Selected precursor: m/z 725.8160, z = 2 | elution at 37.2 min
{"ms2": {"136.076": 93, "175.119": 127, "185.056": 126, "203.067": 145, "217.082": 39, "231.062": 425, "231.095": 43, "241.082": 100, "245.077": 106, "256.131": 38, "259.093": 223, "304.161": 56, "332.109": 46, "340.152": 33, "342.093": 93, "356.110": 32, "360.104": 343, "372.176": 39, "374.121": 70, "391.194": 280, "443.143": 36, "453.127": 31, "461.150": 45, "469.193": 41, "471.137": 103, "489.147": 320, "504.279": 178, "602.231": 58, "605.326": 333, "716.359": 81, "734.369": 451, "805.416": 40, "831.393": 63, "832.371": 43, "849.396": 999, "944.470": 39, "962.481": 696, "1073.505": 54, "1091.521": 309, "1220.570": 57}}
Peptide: DDEELDETLSER (99%)
Modifications: none
Elemental formula: C57H91N15O29
Precursor mass error: +4.6 ppm
Matched intensity: 93%
Observed mass: 1449.617 Da
Residues the ladder does not order: none
Annotated peaks: y1 at 175.119 | a2 at 203.067 | internal SE at 217.082 | b2 at 231.062 | internal EE-H2O at 241.082 | internal DE at 245.077 | internal EE at 259.093 | y2 at 304.161 | a3 at 332.109 | b3-H2O at 342.093 | internal DEE-H2O at 356.110 | b3 at 360.104 | internal EEL at 372.176 | internal DEE at 374.121 | y3 at 391.194 | a4 at 461.150 | b4-H2O at 471.137 | b4 at 489.147 | y4 at 504.279 | b5 at 602.231 | y5 at 605.326 | y6-H2O at 716.359 | y6 at 734.369 | y7-H2O at 831.393 | y7-NH3 at 832.371 | y7 at 849.396 | y8-H2O at 944.470 | y8 at 962.481 | y9-H2O at 1073.505 | y9 at 1091.521 | y10 at 1220.570

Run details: The sample was taken from Homo sapiens. For these spectra the fragmentation method was HCD.